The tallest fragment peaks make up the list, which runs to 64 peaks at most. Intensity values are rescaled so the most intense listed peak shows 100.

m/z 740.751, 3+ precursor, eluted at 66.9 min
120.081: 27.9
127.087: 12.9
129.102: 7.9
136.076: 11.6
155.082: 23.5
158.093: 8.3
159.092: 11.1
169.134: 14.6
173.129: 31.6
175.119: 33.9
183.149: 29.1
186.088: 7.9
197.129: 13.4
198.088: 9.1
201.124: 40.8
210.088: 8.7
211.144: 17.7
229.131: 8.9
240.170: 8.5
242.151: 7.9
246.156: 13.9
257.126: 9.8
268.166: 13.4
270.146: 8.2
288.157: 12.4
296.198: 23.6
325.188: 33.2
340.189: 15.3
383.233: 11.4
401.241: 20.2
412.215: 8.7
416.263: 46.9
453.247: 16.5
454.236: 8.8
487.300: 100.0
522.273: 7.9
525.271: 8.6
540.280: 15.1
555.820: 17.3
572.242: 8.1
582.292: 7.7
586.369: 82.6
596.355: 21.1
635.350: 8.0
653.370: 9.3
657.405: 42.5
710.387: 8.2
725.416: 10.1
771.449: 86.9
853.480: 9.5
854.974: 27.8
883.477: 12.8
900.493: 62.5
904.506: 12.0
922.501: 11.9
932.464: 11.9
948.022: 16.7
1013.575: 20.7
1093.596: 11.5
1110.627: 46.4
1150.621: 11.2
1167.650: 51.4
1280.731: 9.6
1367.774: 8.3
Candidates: {"ISLSPVQQSLGPLENAVAGIAR": 0.99}
Modified residues: none
Molecular formula: C97H166N28O31
Share of listed intensity explained: 81%
Residues the ladder does not order: I1-S2, L3-S4, P5-Q7, G19-I20
What each peak is: 487.30 y5; 771.45 y8; 586.37 y6; 900.49 y9; 1167.65 y12; 416.26 y4; 1110.63 b11; 657.41 y7; 201.12 b2; 175.12 y1; 325.19 PVQ internal; 173.13 a2; 183.15 PL-CO internal; 296.20 b3-H2O; 155.08 GP internal; 1013.58 y10; 401.24 b4; 211.14 PL internal; 555.82 y11(2+); 453.25 PVQQ internal; 340.19 PLE internal; 540.28 PVQQS internal; 169.13 PV-CO internal; 246.16 y2; 197.13 PV internal; 268.17 LGP internal; 127.09 GP-CO internal; 288.16 SLS internal; 922.50 b9-H2O; 1093.60 b11-NH3; 383.23 b4-H2O; 1150.62 y12-NH3; 725.42 b7; 257.13 QQ internal; 1280.73 y13; 853.48 b8; 229.13 y2-NH3; 525.27 PLENA internal; 158.09 y1-NH3; 1367.77 y14; 270.15 SLS-H2O internal; 186.09 NA internal; 242.15 AVA internal

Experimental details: Digest: trypsin. Dissociation method: HCD.